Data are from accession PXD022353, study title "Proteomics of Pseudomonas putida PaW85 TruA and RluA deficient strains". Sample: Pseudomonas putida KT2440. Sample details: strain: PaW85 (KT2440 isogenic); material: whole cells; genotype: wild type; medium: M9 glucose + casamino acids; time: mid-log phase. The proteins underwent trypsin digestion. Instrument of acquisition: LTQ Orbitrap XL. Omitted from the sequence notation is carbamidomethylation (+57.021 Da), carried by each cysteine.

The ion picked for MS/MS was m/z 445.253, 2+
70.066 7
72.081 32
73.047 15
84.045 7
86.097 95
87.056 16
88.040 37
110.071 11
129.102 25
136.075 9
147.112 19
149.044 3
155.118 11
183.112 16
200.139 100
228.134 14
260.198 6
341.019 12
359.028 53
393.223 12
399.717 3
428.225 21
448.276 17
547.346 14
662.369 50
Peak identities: 72.08 [Imm-V]; 86.10 [Imm-L/I]; 87.06 [a1]; 88.04 [Imm-D]; 129.10 [y1-H2O]; 147.11 [y1]; 200.14 [a2]; 228.13 [b2]; 260.20 [y2]; 448.28 [y4]; 547.35 [y5]; 662.37 [y6]
Peptide matches:
1) NLDVSTLK (confidence 0.99)
PTMs: none | Bonds covered: 5 of 7 | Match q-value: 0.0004 | Protein's organism: Pseudomonas putida | Precursor neutral mass: 888.491 Da